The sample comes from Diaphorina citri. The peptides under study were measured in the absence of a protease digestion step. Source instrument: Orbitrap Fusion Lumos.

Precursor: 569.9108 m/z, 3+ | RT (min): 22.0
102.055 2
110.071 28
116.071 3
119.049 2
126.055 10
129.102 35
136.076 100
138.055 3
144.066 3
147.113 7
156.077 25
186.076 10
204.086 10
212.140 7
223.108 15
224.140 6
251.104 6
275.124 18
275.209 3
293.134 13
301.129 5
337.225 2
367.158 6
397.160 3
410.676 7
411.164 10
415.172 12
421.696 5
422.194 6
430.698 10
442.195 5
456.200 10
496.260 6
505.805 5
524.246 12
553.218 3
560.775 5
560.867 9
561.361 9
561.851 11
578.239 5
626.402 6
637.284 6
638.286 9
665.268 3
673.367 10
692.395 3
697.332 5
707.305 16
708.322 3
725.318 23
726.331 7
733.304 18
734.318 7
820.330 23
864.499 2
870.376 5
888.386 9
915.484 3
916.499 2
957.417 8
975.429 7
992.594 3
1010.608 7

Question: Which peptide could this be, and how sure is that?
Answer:
#1 GSEHLGGSYSYNYHH	0.99

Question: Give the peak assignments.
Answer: 102.06 = immonium E; 110.07 = immonium H; 136.08 = immonium Y; 156.08 = y1; 223.11 = internal-SY-CO; 251.10 = internal-SY; 275.12 = y2-H2O; 293.13 = y2; 301.13 = internal-YH; 367.16 = y5²⁺; 410.68 = y6²⁺; 411.16 = b4; 415.17 = internal-NYH; 456.20 = y3; 524.25 = b5; 553.22 = y4-NH3; 578.24 = internal-YNYH; 638.29 = b7; 707.31 = b8-H2O; 725.32 = b8; 733.30 = y5; 820.33 = y6; 870.38 = b9-H2O; 888.39 = b9; 957.42 = b10-H2O; 975.43 = b10

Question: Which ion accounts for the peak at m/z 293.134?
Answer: m/z 293.134 corresponds to y2, i.e. the last 2 residues (HH), charge 1+.

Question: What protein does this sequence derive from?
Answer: Tetra-peptide repeat homeobox protein 1-like (LOC103521109, A0A3Q0JKU1), residues 433 to 447; the same sequence is also encoded elsewhere (other genes: 2).

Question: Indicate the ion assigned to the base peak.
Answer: The signal at m/z 136.076 is annotated immonium Y: the immonium ion of tyrosine.

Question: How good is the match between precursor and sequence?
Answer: The calculated m/z equals 569.9097; accordingly, the error equals +1.9 ppm.